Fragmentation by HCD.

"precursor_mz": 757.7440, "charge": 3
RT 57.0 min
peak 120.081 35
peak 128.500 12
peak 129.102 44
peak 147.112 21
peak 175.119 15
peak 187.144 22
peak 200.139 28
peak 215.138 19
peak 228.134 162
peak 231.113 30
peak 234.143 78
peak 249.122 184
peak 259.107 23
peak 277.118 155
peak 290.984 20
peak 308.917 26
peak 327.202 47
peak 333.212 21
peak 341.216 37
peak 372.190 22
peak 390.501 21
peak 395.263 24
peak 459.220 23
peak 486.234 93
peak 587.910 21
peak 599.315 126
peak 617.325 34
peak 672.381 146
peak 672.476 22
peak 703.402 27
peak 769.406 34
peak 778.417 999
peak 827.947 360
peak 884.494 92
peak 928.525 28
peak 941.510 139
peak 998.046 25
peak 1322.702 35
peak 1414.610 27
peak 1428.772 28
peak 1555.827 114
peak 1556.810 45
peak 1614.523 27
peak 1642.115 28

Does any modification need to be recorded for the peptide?
No, there is none to report.

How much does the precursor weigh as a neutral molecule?
Mass (neutral) 2270.210 Da, computed as (m/z − 1.00728) × 3.

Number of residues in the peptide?
Residue count: 20.

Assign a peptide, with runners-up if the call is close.
EFLNLVPDIEEIRPSSVVSK, probability 99%

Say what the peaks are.
y14^2 at 778.417, y15^2 at 827.947, a2 at 249.122, internal LN at 228.134, b2 at 277.118, y12^2 at 672.381, y17^2 at 941.510, b5-H2O at 599.315, y14 at 1555.827, b4-H2O at 486.234, y16^2 at 884.494, y2 at 234.143, internal NLV at 327.202, y1-H2O at 129.102, internal LNL at 341.216, F immonium at 120.081, b5 at 617.325, y14-H2O^2 at 769.406, internal LN-CO at 200.139, y7 at 703.402, y18^2 at 998.046, b2-H2O at 259.107, b3-H2O at 372.190, y1 at 147.112, y3 at 333.212

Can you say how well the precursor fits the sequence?
m/z calculated: 757.7459. Resulting error: -2.5 ppm.